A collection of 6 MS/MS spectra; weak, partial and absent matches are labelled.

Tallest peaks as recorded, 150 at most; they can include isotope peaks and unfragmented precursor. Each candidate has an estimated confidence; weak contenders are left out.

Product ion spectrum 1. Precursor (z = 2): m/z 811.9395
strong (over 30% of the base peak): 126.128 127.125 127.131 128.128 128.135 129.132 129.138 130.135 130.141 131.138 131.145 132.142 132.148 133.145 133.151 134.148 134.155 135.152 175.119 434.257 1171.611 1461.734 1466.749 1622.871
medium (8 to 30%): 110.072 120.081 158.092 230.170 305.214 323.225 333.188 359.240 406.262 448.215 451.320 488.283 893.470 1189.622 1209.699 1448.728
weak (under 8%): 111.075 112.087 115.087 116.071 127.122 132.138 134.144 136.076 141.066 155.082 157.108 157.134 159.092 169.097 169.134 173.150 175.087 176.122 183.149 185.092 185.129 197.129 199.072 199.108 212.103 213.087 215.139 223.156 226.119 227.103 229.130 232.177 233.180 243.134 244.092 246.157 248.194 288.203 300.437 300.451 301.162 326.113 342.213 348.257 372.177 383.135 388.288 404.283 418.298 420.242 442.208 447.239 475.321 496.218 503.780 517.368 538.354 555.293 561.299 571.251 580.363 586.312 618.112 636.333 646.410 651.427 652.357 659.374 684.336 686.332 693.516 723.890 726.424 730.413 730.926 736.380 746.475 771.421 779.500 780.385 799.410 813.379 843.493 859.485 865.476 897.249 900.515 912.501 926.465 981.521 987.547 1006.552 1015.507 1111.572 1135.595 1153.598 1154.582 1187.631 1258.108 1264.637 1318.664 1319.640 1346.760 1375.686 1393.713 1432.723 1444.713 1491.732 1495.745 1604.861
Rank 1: [+304.2071]-EW[+15.9949]SGLLEELAR
Probability correct: 0.90
Modifications: a TMTpro tag on the N-terminus and oxidation on W2 | Theoretical neutral mass: 1621.8636 Da | Protein: ATP-dependent 6-phosphofructokinase, platelet type (PFKP, Q01813) | Precursor neutral mass: 1621.864 Da
Annotated peaks: 112.087 [imm. R-NH3], 126.128 [reporter], 127.122 [reporter], 127.125 [reporter], 127.131 [reporter], 128.128 [reporter], 128.135 [reporter], 129.132 [reporter], 129.138 [reporter], 130.135 [reporter], 130.141 [reporter], 131.138 [reporter], 131.145 [reporter], 132.138 [reporter], 132.142 [reporter], 132.148 [reporter], 133.145 [reporter], 133.151 [reporter], 134.144 [reporter], 134.148 [reporter], 134.155 [reporter], 135.152 [reporter], 157.108 [y_1-H2O], 158.092 [y_1-NH3], 159.092 [imm. W], 175.119 [y_1], 176.122 [y_1 iso1], 229.130 [y_2-NH3], 246.157 [y_2], 305.214 [cleaved tag], 342.213 [y_3-NH3], 359.240 [y_3], 372.177 [internal LEE], 406.262 [a_1], 434.257 [b_1], 488.283 [y_4], 586.312 [y_10-H2O(2+)], 636.333 [b_2], 730.413 [y_6], 780.385 [b_4], 843.493 [y_7], 865.476 [a_5], 893.470 [b_5], 900.515 [y_8], 987.547 [y_9], 1006.552 [b_6], 1135.595 [b_7], 1171.611 [y_10-H2O], 1189.622 [y_10], 1264.637 [b_8], 1622.871 [precursor]

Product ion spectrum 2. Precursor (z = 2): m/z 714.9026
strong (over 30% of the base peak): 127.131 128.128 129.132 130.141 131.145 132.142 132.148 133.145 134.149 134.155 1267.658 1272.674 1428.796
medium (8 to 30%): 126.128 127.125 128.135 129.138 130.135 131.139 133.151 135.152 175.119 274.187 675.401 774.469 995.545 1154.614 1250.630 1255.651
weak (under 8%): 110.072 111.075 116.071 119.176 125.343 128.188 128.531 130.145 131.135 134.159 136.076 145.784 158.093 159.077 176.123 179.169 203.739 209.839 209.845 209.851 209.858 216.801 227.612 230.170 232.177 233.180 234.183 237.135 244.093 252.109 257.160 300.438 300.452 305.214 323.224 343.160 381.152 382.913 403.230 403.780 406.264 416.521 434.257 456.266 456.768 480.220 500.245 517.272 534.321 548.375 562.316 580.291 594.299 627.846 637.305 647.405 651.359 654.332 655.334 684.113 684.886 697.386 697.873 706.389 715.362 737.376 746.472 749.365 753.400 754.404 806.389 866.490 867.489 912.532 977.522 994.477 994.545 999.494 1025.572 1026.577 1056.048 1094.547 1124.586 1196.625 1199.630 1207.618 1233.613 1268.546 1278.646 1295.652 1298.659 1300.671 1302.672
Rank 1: [+304.2071]-EQLVHNEVR at M+1
Probability correct: 0.99
Modifications: a TMTpro tag on the N-terminus | Theoretical neutral mass: 1426.7853 Da | Protein: Obscurin (OBSCN, Q5VST9) | Precursor neutral mass: 1427.791 Da (M+1 peak)
Annotated peaks: 110.072 [imm. H], 111.075 [imm. H iso1], 126.128 [reporter], 127.125 [reporter], 127.131 [reporter], 128.128 [reporter], 128.135 [reporter], 129.132 [reporter], 129.138 [reporter], 130.135 [reporter], 130.141 [reporter], 130.145 [reporter], 131.135 [reporter], 131.139 [reporter], 131.145 [reporter], 132.142 [reporter], 132.148 [reporter], 133.145 [reporter], 133.151 [reporter], 134.149 [reporter], 134.155 [reporter], 134.159 [reporter], 135.152 [reporter], 158.093 [y_1-NH3], 175.119 [y_1], 176.123 [y_1 iso1], 257.160 [y_2-NH3], 274.187 [y_2], 305.214 [cleaved tag], 343.160 [internal NEV], 381.152 [internal HNE], 403.230 [y_3], 406.264 [a_1], 434.257 [b_1], 456.266 [b_5(2+)], 456.768 [b_5(2+) iso1], 480.220 [internal VHNE], 500.245 [y_4-NH3], 517.272 [y_4], 534.321 [a_2], 562.316 [b_2], 637.305 [y_5-NH3], 647.405 [a_3], 654.332 [y_5], 655.334 [y_5 iso1], 675.401 [b_3], 746.472 [a_4], 753.400 [y_6], 754.404 [y_6 iso1], 774.469 [b_4], 866.490 [y_7], 867.489 [y_7 iso1], 977.522 [y_8-NH3], 994.545 [y_8], 995.545 [y_8 iso1], 1025.572 [b_6], 1026.577 [b_6 iso1], 1154.614 [b_7]

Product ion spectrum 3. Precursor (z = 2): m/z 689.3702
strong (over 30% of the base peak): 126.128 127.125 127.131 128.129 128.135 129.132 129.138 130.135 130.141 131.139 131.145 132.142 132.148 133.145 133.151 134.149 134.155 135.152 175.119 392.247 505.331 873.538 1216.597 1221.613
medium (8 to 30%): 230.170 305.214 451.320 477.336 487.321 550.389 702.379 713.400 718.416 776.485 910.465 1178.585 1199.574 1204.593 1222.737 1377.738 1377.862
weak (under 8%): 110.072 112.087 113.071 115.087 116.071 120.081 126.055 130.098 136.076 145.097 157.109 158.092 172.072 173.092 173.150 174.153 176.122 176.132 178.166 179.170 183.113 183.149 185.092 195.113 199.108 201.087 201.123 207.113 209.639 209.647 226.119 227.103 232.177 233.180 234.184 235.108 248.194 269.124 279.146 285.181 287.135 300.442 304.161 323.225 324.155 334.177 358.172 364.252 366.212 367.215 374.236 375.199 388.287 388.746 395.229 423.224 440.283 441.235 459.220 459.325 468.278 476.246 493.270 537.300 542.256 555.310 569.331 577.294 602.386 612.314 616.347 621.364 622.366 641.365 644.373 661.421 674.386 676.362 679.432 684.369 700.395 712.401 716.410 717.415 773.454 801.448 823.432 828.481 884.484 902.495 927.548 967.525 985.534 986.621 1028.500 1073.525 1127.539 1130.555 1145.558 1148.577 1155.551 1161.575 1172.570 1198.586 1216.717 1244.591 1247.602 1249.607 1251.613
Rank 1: [+304.2071]-YSFVTTAER
Probability correct: 0.99
Modifications: a TMTpro tag on the N-terminus | Theoretical neutral mass: 1376.7261 Da | Precursor neutral mass: 1376.726 Da | Cleavage: one end was not made by the enzyme
Annotated peaks: 112.087 [imm. R-NH3], 120.081 [imm. F], 126.128 [reporter], 127.125 [reporter], 127.131 [reporter], 128.129 [reporter], 128.135 [reporter], 129.132 [reporter], 129.138 [reporter], 130.135 [reporter], 130.141 [reporter], 131.139 [reporter], 131.145 [reporter], 132.142 [reporter], 132.148 [reporter], 133.145 [reporter], 133.151 [reporter], 134.149 [reporter], 134.155 [reporter], 135.152 [reporter], 136.076 [imm. Y], 157.109 [y_1-H2O], 158.092 [y_1-NH3], 175.119 [y_1], 176.122 [y_1 iso1], 287.135 [y_2-NH3], 304.161 [y_2], 305.214 [cleaved tag], 358.172 [y_3-NH3], 375.199 [y_3], 440.283 [a_1], 459.220 [y_4-NH3], 468.278 [b_1], 476.246 [y_4], 537.300 [b_2-H2O], 555.310 [b_2], 577.294 [y_5], 674.386 [a_3], 676.362 [y_6], 684.369 [b_3-H2O], 702.379 [b_3], 773.454 [a_4], 801.448 [b_4], 823.432 [y_7], 884.484 [b_5-H2O], 902.495 [b_5], 910.465 [y_8], 985.534 [b_6-H2O], 1377.738 [precursor]

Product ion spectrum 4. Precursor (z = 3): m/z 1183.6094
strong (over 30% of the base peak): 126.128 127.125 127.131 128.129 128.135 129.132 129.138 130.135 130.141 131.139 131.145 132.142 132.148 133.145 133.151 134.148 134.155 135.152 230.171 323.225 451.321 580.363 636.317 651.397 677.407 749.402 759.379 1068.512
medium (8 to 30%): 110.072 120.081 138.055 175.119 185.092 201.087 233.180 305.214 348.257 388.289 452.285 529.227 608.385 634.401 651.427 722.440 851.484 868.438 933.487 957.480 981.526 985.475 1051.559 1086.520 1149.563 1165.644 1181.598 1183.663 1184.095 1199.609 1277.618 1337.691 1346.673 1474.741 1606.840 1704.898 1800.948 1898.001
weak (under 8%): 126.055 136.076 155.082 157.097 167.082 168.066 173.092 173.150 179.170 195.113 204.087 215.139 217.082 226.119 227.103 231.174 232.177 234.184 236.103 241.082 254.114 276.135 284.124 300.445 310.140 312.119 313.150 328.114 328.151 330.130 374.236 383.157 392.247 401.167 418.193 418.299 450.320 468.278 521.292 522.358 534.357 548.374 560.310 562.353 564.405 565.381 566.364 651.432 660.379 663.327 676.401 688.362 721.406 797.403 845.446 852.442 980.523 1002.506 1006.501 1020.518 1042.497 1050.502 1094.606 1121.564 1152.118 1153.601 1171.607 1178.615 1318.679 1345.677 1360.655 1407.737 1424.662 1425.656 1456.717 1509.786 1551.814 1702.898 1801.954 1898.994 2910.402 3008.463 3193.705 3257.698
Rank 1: [+304.2071]-YAEEALLAGDPSQPPPPPLQ[+0.9840]HYLEQPVER at M+2
Probability correct: 0.40
Other possibilities: [+304.2071]-YAEEALLAGDPSQPPPPPLQHYLEQ[+0.9840]PVER at M+2, 0.35
Precursor neutral mass: 3547.806 Da (M+2 peak)
Annotated peaks for the first candidate: 110.072 [imm. H], 126.128 [reporter], 127.125 [reporter], 127.131 [reporter], 128.129 [reporter], 128.135 [reporter], 129.132 [reporter], 129.138 [reporter], 130.135 [reporter], 130.141 [reporter], 131.139 [reporter], 131.145 [reporter], 132.142 [reporter], 132.148 [reporter], 133.145 [reporter], 133.151 [reporter], 134.148 [reporter], 134.155 [reporter], 135.152 [reporter], 136.076 [imm. Y], 175.119 [y_1], 305.214 [cleaved tag], 468.278 [b_1], 797.403 [b_4], 852.442 [y_14(2+)], 868.438 [b_5], 981.526 [b_6], 1094.606 [b_7], 1165.644 [b_8], 1337.691 [b_10]

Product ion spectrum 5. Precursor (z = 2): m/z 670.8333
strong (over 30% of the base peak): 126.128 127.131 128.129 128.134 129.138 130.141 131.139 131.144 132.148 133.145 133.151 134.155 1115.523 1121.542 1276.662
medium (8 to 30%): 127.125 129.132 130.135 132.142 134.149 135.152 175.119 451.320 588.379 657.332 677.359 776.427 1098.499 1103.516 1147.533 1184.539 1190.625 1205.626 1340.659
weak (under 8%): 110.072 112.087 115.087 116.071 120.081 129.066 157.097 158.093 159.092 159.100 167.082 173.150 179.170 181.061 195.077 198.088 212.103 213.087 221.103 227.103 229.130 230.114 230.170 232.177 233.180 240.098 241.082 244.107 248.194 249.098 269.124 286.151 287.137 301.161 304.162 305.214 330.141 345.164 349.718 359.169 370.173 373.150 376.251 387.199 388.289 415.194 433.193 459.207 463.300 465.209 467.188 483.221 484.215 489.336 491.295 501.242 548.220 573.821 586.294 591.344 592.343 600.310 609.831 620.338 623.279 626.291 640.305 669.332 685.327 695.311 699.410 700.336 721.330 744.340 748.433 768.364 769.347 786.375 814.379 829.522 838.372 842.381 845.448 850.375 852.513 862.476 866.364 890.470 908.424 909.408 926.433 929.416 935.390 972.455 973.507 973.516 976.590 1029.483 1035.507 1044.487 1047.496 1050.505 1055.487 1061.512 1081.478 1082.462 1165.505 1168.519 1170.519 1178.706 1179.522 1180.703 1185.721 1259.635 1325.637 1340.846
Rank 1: [+304.2071]-WEGVNM[+15.9949]ER
Probability correct: 0.90
Modifications: a TMTpro tag on the N-terminus and oxidation on M6 | Theoretical neutral mass: 1339.6515 Da | Protein: Electron transfer flavoprotein-ubiquinone oxidoreductase, mitochondrial (ETFDH, Q16134) | Precursor neutral mass: 1339.652 Da
Annotated peaks: 112.087 [imm. R-NH3], 126.128 [reporter], 127.125 [reporter], 127.131 [reporter], 128.129 [reporter], 128.134 [reporter], 129.132 [reporter], 129.138 [reporter], 130.135 [reporter], 130.141 [reporter], 131.139 [reporter], 131.144 [reporter], 132.142 [reporter], 132.148 [reporter], 133.145 [reporter], 133.151 [reporter], 134.149 [reporter], 134.155 [reporter], 135.152 [reporter], 158.093 [y_1-NH3], 159.092 [imm. W], 175.119 [y_1], 286.151 [y_2-H2O], 287.137 [y_2-NH3], 304.162 [y_2], 305.214 [cleaved tag], 387.199 [y_3-CH4SO], 463.300 [a_1], 491.295 [b_1], 501.242 [y_4-CH4SO], 592.343 [a_2], 600.310 [y_5-CH4SO], 620.338 [b_2], 657.332 [y_6-CH4SO], 677.359 [b_3], 721.330 [y_6], 748.433 [a_4], 776.427 [b_4], 786.375 [y_7-CH4SO], 850.375 [y_7], 862.476 [a_5], 890.470 [b_5], 973.507 [b_6-CH4SO], 1340.659 [precursor]

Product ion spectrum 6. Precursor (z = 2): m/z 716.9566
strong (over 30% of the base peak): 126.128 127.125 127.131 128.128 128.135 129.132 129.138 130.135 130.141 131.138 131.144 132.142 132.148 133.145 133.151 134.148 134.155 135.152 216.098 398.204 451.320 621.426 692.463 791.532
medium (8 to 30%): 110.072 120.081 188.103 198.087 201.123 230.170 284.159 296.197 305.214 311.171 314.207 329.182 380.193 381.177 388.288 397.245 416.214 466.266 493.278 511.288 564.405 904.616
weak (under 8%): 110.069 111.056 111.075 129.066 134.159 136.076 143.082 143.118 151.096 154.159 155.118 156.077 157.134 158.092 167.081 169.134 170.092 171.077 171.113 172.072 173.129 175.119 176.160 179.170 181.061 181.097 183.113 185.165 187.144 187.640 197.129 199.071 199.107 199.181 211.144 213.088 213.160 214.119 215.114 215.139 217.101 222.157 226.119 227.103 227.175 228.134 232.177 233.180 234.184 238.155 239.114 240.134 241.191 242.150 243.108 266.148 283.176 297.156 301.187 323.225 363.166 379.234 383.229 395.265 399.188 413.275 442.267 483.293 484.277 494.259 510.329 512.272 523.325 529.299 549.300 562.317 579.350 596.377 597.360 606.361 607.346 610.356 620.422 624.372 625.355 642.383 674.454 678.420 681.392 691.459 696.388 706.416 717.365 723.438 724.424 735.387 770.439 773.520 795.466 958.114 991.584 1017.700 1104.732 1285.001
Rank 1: NTISLLVAGLK[+304.2071]
Probability correct: 0.99
Modifications: a TMTpro tag on K11 | Theoretical neutral mass: 1431.8986 Da | Protein: Cytoplasmic dynein 1 heavy chain 1 (DYNC1H1, Q14204) | Precursor neutral mass: 1431.899 Da
Annotated peaks: 126.128 [reporter], 127.125 [reporter], 127.131 [reporter], 128.128 [reporter], 128.135 [reporter], 129.066 [internal AG], 129.132 [reporter], 129.138 [reporter], 130.135 [reporter], 130.141 [reporter], 131.138 [reporter], 131.144 [reporter], 132.142 [reporter], 132.148 [reporter], 133.145 [reporter], 133.151 [reporter], 134.148 [reporter], 134.155 [reporter], 134.159 [reporter], 135.152 [reporter], 143.118 [internal VA-CO], 171.113 [internal VA], 173.129 [internal IS-CO], 183.113 [internal IS-H2O], 185.165 [internal LV-CO], 187.144 [internal TI-CO], 188.103 [a_2], 197.129 [internal TI-H2O], 198.087 [b_2-H2O], 199.071 [b_2-NH3], 199.181 [internal LL-CO], 201.123 [internal IS], 213.160 [internal LV], 215.139 [internal TI], 216.098 [b_2], 217.101 [b_2 iso1], 227.175 [internal LL], 228.134 [internal VAG], 242.150 [internal AGL], 296.197 [internal ISL-H2O], 301.187 [a_3], 305.214 [cleaved tag], 311.171 [b_3-H2O], 314.207 [internal ISL], 329.182 [b_3], 398.204 [b_4-H2O], 399.188 [b_4-NH3], 413.275 [internal SLLV], 416.214 [b_4], 451.320 [y_1], 511.288 [b_5-H2O], 512.272 [b_5-NH3], 529.299 [b_5], 564.405 [y_2], 621.426 [y_3], 624.372 [b_6-H2O], 625.355 [b_6-NH3], 642.383 [b_6], 674.454 [y_4-H2O], 692.463 [y_4], 723.438 [b_7-H2O], 724.424 [b_7-NH3], 791.532 [y_5], 795.466 [b_8-NH3], 904.616 [y_6], 1017.700 [y_7], 1104.732 [y_8]

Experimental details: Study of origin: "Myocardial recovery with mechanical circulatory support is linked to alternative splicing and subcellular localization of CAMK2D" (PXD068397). Sample from Homo sapiens. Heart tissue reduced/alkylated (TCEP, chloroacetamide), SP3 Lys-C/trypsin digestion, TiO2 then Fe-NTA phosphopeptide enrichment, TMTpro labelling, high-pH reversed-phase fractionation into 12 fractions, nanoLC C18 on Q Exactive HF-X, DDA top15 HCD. The protein sample was treated with trypsin for digestion. Instrument of acquisition: Q Exactive HF-X. Charge deconvolution was applied to those fragments whose charge was readable.